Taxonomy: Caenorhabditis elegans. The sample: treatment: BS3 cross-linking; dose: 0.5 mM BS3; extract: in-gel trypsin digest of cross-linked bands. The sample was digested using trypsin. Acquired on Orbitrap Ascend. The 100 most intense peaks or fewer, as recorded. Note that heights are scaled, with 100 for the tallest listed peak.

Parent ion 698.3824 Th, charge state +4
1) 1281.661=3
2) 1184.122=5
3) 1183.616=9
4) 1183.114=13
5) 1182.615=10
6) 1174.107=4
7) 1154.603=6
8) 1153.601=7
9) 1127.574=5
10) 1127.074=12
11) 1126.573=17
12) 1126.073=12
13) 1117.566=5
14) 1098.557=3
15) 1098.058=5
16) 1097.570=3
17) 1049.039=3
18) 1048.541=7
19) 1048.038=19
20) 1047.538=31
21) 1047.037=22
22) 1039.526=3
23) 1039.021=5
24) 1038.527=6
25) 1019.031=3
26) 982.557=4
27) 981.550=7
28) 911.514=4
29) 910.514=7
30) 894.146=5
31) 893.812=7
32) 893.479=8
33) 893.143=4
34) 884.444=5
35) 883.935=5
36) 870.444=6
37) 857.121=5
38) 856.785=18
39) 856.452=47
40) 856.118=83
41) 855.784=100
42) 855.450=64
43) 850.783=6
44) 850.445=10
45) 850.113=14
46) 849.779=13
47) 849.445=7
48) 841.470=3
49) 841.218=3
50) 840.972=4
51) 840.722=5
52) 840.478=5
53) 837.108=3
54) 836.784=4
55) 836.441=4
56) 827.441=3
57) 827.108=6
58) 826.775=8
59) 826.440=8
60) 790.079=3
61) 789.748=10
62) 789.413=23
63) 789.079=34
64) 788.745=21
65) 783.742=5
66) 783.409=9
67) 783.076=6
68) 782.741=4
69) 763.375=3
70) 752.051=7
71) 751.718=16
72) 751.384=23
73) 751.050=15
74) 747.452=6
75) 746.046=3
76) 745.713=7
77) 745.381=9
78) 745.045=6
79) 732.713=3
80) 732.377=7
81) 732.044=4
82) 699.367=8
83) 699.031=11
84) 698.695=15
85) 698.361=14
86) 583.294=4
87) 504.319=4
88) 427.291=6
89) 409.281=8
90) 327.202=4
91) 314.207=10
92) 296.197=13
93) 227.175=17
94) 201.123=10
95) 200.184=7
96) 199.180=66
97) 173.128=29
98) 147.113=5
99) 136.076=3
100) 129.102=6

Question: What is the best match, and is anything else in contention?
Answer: IISILGTPTKLENEQD(+57.02)AYSRPLFK (prob. 0.90)

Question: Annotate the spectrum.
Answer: y1-H2O = 129.102; imm Y = 136.076; y1 = 147.113; internal-IS-CO = 173.128; a2 = 199.180; a2 isotope = 200.184; internal-IS = 201.123; b2 = 227.175; b3-H2O = 296.197; b3 = 314.207; internal-PTK = 327.202; b4-H2O = 409.281; b4 = 427.291; y4 = 504.319; y18^3 = 732.044; y18^3 isotope = 732.377; y18^3 2nd isotope = 732.713; y6 = 747.452; y19^3 = 751.050; y19^3 isotope = 751.384; y19^3 2nd isotope = 751.718; y19^3 3rd isotope = 752.051; y20^3 = 788.745; y20^3 isotope = 789.079; y20^3 2nd isotope = 789.413; y20^3 3rd isotope = 789.748; y21^3 = 826.440; y21^3 isotope = 826.775; y21^3 2nd isotope = 827.108; y21^3 3rd isotope = 827.441; y22^3 = 855.450; y22^3 isotope = 855.784; y22^3 2nd isotope = 856.118; y22^3 3rd isotope = 856.452; y14^2 = 883.935; y14^2 isotope = 884.444; y23^3 = 893.143; y7-NH3 = 893.479; y7 = 910.514; y7 isotope = 911.514; y8 = 981.550; y8 isotope = 982.557; y17-NH3^2 = 1038.527; y17-NH3^2 isotope = 1039.021; y17-NH3^2 2nd isotope = 1039.526; y17^2 = 1047.037; y17^2 isotope = 1047.538; y17^2 2nd isotope = 1048.038; y17^2 3rd isotope = 1048.541; y18^2 = 1097.570; y19-NH3^2 = 1117.566; y19^2 = 1126.073; y19^2 isotope = 1126.573; y19^2 2nd isotope = 1127.074; y19^2 3rd isotope = 1127.574; y9 = 1153.601; y9 isotope = 1154.603; y20-NH3^2 = 1174.107; y20^2 = 1182.615; y20^2 isotope = 1183.114; y20^2 2nd isotope = 1183.616; y20^2 3rd isotope = 1184.122; y10 = 1281.661